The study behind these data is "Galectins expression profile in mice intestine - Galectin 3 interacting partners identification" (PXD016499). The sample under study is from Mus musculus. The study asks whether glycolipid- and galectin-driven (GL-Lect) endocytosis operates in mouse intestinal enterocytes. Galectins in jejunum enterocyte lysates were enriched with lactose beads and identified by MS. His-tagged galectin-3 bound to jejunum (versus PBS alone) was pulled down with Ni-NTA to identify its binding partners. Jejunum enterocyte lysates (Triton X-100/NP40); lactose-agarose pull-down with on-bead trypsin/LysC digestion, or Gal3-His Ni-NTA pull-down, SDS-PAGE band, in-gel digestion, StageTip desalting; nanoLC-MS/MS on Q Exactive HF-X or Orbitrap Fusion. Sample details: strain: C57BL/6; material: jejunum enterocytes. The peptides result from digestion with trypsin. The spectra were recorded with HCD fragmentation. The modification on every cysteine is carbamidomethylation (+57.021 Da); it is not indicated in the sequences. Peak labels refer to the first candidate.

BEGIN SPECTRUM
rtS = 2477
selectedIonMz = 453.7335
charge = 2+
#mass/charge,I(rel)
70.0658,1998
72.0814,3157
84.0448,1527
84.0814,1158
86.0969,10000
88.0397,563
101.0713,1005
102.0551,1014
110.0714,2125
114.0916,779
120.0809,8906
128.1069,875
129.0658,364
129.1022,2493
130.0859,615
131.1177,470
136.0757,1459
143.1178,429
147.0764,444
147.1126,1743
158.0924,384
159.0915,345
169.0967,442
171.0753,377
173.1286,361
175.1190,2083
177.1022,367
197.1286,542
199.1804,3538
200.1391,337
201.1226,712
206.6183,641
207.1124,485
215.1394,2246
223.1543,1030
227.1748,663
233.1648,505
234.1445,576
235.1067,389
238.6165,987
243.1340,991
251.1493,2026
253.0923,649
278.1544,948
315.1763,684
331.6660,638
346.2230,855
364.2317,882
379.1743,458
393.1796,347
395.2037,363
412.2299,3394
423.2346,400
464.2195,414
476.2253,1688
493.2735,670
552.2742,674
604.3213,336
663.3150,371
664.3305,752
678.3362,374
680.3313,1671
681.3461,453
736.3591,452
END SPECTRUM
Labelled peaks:
m/z 84.04: imm(E-H2O)
m/z 84.08: imm(K-NH3)
m/z 86.10: imm(L/I)
m/z 88.04: imm(D)
m/z 102.06: imm(E)
m/z 129.10: y1-H2O
m/z 130.09: y1-NH3
m/z 147.11: y1
m/z 215.14: a2
m/z 243.13: b2
m/z 278.15: y2
m/z 393.18: y3
m/z 464.22: y4
m/z 664.33: y6
ID: LESIADMK
Estimated confidence: firm
Mods: none | Formula: C38H67N9O14S | Theoretical neutral mass: 905.4528 Da | Matched intensity: 32% | Bond coverage: 5 of 7 | Protein's organism: Mus musculus
Looks chimeric with: HLIEQDFPGM[Oxidation]R [z=3] - y1 175.12, b2 251.15, b3 364.23, y3 379.17, y4 476.23, b4 493.27, b6 736.36